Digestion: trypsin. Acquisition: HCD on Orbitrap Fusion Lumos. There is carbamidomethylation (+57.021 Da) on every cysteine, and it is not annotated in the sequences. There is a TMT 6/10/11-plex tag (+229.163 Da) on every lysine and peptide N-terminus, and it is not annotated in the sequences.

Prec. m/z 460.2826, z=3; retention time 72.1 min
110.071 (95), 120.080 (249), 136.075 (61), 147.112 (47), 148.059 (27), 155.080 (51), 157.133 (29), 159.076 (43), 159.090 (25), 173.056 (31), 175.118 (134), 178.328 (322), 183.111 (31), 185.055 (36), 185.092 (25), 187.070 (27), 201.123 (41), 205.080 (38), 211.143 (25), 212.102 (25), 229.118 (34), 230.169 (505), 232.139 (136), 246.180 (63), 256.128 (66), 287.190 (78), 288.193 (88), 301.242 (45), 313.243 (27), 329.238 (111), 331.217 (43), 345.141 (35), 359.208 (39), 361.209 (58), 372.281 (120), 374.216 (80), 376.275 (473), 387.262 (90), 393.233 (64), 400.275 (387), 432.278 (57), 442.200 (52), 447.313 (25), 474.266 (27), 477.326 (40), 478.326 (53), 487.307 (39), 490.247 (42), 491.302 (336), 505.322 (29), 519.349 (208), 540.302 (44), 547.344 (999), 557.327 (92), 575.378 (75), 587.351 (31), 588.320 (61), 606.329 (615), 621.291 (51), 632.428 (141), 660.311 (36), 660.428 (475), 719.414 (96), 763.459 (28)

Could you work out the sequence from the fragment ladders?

The precursor at m/z 460.2826 with charge 3+ has a neutral mass of 1377.826 Da.

The y ladder begins at 19.018 (water plus a proton) and is read from the C-terminus:
y1 376.275: +357.257 = K(+229.16)
y2 491.302: +115.027 = D
y3 606.329: +115.027 = D
y4 719.414: +113.085 = L/I
Intact peptide (MH+) less the final y ion: 659.42 = a stretch that the mass alone does not identify

b series, N-terminal residue first, counted from a proton (1.007):
b1 287.190: +286.183 = G with the terminal +229.16
b2 400.275: +113.085 = L/I
b3 547.344: +147.069 = F
b4 660.428: +113.084 = L/I

The matching sequence is GLFIIDDK, which has a calculated mass of 1377.827 Da. Note that the steps do not separate L from I.

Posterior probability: 99%
Fragment ions: 120.080: imm. F; 201.123: int(ID-CO); 229.118: int(ID); 230.169: whole tag; 287.190: b1; 372.281: a2; 376.275: y1; 400.275: b2; 491.302: y2; 519.349: a3; 547.344: b3; 588.320: y3-H2O; 606.329: y3; 632.428: a4; 660.428: b4; 719.414: y4